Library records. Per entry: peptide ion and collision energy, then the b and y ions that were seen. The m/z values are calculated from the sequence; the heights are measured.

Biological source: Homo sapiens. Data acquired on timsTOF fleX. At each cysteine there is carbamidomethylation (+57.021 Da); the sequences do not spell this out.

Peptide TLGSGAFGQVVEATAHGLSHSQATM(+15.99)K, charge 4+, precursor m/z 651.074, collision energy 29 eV
642.312 : 100 (y12++)
792.875 : 81 (y15++)
818.383 : 33 (y7)
819.400 : 28 (b9)
891.944 : 75 (y17++)
892.452 : 31 (b19++)
984.484 : 46 (y19++)

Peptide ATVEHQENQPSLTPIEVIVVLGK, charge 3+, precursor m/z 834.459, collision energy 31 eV
455.207 : 51 (b8++)
515.355 : 39 (y5)
519.236 : 39 (b9++)
533.847 : 54 (y10++)
584.371 : 31 (y11++)
611.278 : 41 (b11++)
628.439 : 59 (y6)
640.913 : 62 (y12++)
718.344 : 65 (b13++)
732.955 : 100 (y14++)
766.871 : 45 (b14++)
795.363 : 28 (b7)
856.550 : 22 (y8)
909.406 : 8 (b8)
969.634 : 34 (y9)
1037.465 : 46 (b9)
1043.544 : 19 (b19++)
1051.086 : 7 (y19++)
1066.687 : 49 (y10)
1167.735 : 17 (y11)
1221.549 : 26 (b11)
1334.634 : 15 (b12)
1435.681 : 17 (b13)

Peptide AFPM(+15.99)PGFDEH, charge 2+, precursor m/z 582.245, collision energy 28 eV
285.119 : 26 (y2)
400.146 : 15 (y3)
604.236 : 23 (y5)
701.289 : 100 (y6)
848.324 : 12 (y7)
945.377 : 47 (y8)

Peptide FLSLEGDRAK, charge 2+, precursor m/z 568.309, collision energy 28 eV
348.192 : 35 (b3)
461.276 : 94 (b4)
489.278 : 76 (y4)
546.299 : 60 (y5)
675.342 : 83 (y6)
788.426 : 82 (y7)
875.458 : 72 (y8)
988.542 : 100 (y9)

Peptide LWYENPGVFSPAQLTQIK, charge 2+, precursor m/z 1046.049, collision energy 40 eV
463.234 : 99 (b3)
489.303 : 13 (y4)
592.277 : 49 (b4)
602.387 : 44 (y5)
706.320 : 92 (b5)
803.372 : 46 (b6)
898.536 : 30 (y8)
959.462 : 42 (b8)
985.568 : 100 (y9)
1106.531 : 63 (b9)
1132.636 : 28 (y10)
1385.779 : 63 (y13)

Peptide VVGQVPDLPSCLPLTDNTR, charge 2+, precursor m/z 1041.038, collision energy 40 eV
384.224 : 100 (b4)
483.293 : 78 (b5)
808.456 : 37 (b8)
816.421 : 27 (y7)
929.505 : 58 (y8)
1152.572 : 31 (b11)
1265.656 : 12 (b12)
1273.620 : 59 (y11)
1386.705 : 45 (y12)
1598.784 : 50 (y14)

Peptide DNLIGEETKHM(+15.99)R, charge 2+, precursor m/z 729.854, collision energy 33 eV
343.161 : 44 (b3)
456.245 : 30 (b4)
688.356 : 33 (y5)
817.398 : 49 (y6)
1003.463 : 100 (y8)
1116.547 : 19 (y9)

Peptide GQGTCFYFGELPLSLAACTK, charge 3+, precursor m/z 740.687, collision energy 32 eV
408.191 : 52 (y3)
480.763 : 42 (y9++)
537.305 : 100 (y10++)
550.265 : 40 (y5)
651.256 : 57 (b6)
663.349 : 79 (y6)
750.381 : 26 (y7)
858.937 : 64 (y15++)
863.466 : 34 (y8)
960.518 : 83 (y9)
961.387 : 10 (b8)
1147.451 : 64 (b10)
1260.535 : 34 (b11)

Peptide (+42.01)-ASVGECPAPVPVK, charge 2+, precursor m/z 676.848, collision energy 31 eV
343.234 : 53 (y3)
357.177 : 100 (b4)
442.302 : 95 (y4)
486.219 : 35 (b5)
539.355 : 58 (y5)
610.392 : 30 (y6)
646.250 : 59 (b6)
707.445 : 60 (y7)
814.340 : 14 (b8)
867.476 : 50 (y8)
996.518 : 68 (y9)
1053.540 : 50 (y10)
1152.608 : 26 (y11)

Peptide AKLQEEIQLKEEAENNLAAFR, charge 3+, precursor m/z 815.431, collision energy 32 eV
393.224 : 36 (y3)
464.262 : 76 (y4)
577.346 : 13 (y5)
655.869 : 99 (b11++)
691.389 : 37 (y6)
696.349 : 55 (y12++)
699.367 : 24 (b6)
720.391 : 64 (b12++)
752.891 : 100 (y13++)
755.909 : 45 (b13++)
805.432 : 41 (y7)
812.451 : 42 (b7)
873.463 : 49 (y15++)
934.473 : 16 (b16++)
934.474 : 21 (y8)
940.510 : 29 (b8)
991.015 : 65 (b17++)
1002.505 : 51 (y17++)
1005.511 : 23 (y9)
1026.534 : 68 (b18++)
1053.594 : 40 (b9)
1066.535 : 27 (y18++)
1123.077 : 44 (y19++)
1263.596 : 33 (y11)

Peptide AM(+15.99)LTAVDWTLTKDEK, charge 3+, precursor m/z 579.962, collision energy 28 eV
276.155 : 61 (y2)
391.182 : 34 (y3)
433.212 : 58 (b4)
519.277 : 29 (y4)
568.285 : 52 (y9++)
617.819 : 57 (y10++)
620.325 : 88 (y5)
653.338 : 85 (y11++)
703.862 : 43 (y12++)
718.344 : 45 (b7)
731.866 : 63 (b13++)
733.409 : 34 (y6)
760.404 : 100 (y13++)
796.387 : 39 (b14++)
834.457 : 70 (y7)
1135.563 : 28 (y9)

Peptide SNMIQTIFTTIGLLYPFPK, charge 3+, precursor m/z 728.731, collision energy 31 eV
574.265 : 71 (b5)
625.363 : 100 (y11++)
698.897 : 88 (y12++)
764.434 : 71 (y6)
788.397 : 78 (b7)
869.993 : 50 (y15++)
934.540 : 69 (y8)
935.466 : 56 (b8)
1047.624 : 32 (y9)
1250.645 : 16 (b11)

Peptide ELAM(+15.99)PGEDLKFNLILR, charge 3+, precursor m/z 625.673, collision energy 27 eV
288.203 : 29 (y2)
452.292 : 31 (y7++)
461.206 : 9 (b4)
508.834 : 31 (y8++)
514.371 : 4 (y4)
615.281 : 16 (b6)
630.869 : 29 (y10++)
659.380 : 33 (y11++)
707.906 : 100 (y12++)
744.323 : 23 (b7)
775.482 : 16 (y6)
781.424 : 16 (y13++)
816.943 : 34 (y14++)
859.350 : 14 (b8)
903.577 : 18 (y7)